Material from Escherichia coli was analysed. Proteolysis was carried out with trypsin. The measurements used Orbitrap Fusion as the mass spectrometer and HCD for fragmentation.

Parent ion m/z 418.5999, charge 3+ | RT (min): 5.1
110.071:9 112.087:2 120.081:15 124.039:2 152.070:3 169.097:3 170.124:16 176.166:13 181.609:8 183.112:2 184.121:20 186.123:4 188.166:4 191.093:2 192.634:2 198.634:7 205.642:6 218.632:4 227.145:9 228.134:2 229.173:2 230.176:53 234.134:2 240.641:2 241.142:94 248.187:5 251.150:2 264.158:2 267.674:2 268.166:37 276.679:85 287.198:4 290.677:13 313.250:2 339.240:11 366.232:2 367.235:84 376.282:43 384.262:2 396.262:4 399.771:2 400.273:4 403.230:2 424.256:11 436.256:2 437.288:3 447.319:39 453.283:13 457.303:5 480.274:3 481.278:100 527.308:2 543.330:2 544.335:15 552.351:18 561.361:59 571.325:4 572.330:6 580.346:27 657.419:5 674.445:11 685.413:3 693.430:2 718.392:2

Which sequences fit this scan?
#1 [TMT6plex]-HNVLNAK[TMT6plex] [99%]

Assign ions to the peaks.
immonium H at 110.071, b1++ at 184.121, b2++ at 241.142, b3++ at 290.677, a1 at 339.240, b1 at 367.235, y1 at 376.282, y2 at 447.319, a2 at 453.283, b2 at 481.278, y3-NH3 at 544.335, a3 at 552.351, y3 at 561.361, b3 at 580.346, y4-NH3 at 657.419, y4 at 674.445, b4 at 693.430

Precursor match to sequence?
Referenced to the computed m/z of 418.5959, the error is +9.7 ppm.

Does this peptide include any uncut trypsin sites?
No missed cleavages.